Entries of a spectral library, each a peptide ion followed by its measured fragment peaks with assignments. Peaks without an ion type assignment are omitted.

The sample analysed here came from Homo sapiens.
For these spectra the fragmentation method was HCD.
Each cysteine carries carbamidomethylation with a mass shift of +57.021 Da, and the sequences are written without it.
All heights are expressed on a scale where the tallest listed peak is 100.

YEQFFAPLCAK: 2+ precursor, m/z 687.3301
120.081,"56.0" <imm. F>
129.102,"37.9" <y(1)-H2O+>
130.086,"9.7" <y(1)-NH3+>
136.076,"100.0" <imm. Y>
147.113,"43.3" <y(1)+>
218.151,"6.7" <y(2)+>
265.118,"50.1" <a(2)+>
293.113,"24.0" <b(2)+>
361.154,"6.2" <y(3)-NH3+>
371.175,"20.4" <int(PLC)>
378.180,"46.2" <y(3)+>
421.172,"15.5" <b(3)+>
442.212,"13.4" <int(APLC)>
491.263,"10.6" <y(4)+>
588.318,"72.6" <y(5)+>
659.355,"29.4" <y(6)+>
806.424,"21.9" <y(7)+>
953.494,"18.8" <y(8)+>
1064.526,"10.1" <y(9)-NH3+>
Estimated probability: 0.99

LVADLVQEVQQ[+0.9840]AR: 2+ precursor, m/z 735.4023
175.119,"12.6" <y(1)+>
185.165,"56.5" <a(2)+>
201.124,"5.2" <int(DL-CO)>
213.160,"44.3" <b(2)+>
228.134,"4.1" <int(VQ)>
229.116,"6.4" <int(DL)>
230.114,"3.4" <int(QE-CO)>
246.155,"11.5" <y(2)+>
258.108,"3.6" <int(QE)>
284.196,"7.7" <b(3)+>
286.139,"8.3" <int(VAD)>
300.155,"18.7" <int(ADL)>
328.187,"4.5" <int(DLV)>
357.178,"3.5" <int(VQE)>
371.229,"6.3" <a(4)+>
375.198,"9.5" <y(3)+>
381.213,"3.7" <b(4)-H2O+>
399.224,"34.9" <b(4)+>
484.315,"10.9" <a(5)+>
503.258,"14.6" <y(4)+>
512.307,"17.9" <b(5)+>
602.327,"22.3" <y(5)+>
611.374,"4.3" <b(6)+>
731.369,"37.4" <y(6)+>
841.413,"7.6" <y(7)-H2O+>
842.402,"13.2" <y(7)-NH3+>
859.426,"100.0" <y(7)+>
941.468,"3.8" <y(8)-NH3+>
958.495,"71.2" <y(8)+>
1071.579,"24.1" <y(9)+>
1186.607,"35.1" <y(10)+>
1240.614,"3.6" <y(11)-NH3+>
1257.644,"70.2" <y(11)+>
Estimated probability: 0.95